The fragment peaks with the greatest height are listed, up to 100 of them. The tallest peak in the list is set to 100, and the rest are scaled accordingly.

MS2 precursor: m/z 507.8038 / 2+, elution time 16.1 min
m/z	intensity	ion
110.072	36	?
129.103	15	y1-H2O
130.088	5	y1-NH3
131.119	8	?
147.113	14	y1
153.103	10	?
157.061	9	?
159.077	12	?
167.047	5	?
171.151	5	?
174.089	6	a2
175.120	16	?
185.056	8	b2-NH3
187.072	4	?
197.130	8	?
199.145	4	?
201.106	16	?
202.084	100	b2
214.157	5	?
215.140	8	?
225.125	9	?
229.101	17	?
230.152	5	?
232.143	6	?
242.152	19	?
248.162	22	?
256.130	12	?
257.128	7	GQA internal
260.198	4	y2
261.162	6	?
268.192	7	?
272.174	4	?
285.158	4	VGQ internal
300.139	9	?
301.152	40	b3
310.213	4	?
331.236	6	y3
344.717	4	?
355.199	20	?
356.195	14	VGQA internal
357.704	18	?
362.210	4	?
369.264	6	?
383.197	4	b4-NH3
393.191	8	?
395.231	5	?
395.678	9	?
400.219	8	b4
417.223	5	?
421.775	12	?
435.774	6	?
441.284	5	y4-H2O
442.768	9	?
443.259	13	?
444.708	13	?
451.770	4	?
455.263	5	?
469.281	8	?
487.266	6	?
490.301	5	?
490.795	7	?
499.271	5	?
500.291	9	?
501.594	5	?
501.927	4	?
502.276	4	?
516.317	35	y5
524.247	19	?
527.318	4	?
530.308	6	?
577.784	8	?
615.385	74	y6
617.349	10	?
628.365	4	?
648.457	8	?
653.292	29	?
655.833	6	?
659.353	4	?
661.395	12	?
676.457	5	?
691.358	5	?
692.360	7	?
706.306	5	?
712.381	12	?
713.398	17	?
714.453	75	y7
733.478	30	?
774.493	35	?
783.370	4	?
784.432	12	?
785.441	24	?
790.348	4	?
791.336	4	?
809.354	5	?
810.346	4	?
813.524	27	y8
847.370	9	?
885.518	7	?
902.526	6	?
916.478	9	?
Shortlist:
- SNVVVGQAIK, 99%
Mods: none
Elemental formula: C44H79N13O14
Precursor error: +6.0 ppm
Source protein: Aldehyde oxidoreductase (C3Y92_17455, A0A4P6HNU9)
Stretches of unproven order: S1-N2, G6-Q7

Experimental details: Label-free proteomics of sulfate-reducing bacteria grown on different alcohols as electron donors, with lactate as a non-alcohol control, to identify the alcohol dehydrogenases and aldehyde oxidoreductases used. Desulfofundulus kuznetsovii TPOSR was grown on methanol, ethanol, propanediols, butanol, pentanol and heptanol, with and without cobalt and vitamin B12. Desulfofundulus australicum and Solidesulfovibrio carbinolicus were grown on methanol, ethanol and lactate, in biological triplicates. The digestion used trypsin. Mass spectrometer: Orbitrap Exploris 480. Fragmentation method: HCD.